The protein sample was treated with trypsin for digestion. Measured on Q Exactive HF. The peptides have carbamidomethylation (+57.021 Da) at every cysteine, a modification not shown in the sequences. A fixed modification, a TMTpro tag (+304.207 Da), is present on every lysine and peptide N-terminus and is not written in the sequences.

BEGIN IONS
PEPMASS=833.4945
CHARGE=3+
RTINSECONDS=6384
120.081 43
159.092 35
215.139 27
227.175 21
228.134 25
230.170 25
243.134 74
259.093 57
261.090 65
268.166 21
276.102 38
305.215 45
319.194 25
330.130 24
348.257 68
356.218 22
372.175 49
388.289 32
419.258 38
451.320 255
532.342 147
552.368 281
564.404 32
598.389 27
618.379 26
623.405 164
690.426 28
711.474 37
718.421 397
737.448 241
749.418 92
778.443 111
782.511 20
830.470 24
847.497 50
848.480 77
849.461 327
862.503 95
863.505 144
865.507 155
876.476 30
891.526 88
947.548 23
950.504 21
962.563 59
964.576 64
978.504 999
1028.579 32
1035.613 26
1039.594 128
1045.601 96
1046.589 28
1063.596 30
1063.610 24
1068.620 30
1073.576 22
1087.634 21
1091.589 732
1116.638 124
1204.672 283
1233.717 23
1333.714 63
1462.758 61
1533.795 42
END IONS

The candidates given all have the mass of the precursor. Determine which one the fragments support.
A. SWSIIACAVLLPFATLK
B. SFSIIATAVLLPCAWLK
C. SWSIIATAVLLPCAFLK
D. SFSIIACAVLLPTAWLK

Selected: C, SWSIIATAVLLPCAFLK.

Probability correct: 99%
Marked peaks:
  120.081 Imm-F
  159.092 Imm-W
  305.215 intact tag
  451.320 y(1)
  564.404 y(2)
  711.474 y(3)
  778.443 b(4)
  782.511 y(4)
  891.526 b(5)
  962.563 b(6)
  1035.613 a(7)
  1039.594 y(6)
  1045.601 b(7)-H2O
  1063.610 b(7)
  1116.638 b(8)-H2O
  1233.717 b(9)
Probably co-isolated: LAEMLPSVSSILT (2+, m/z 832.98): b(3) 618.379, b(4) 749.418, b(5) 862.503, b(7) 1046.589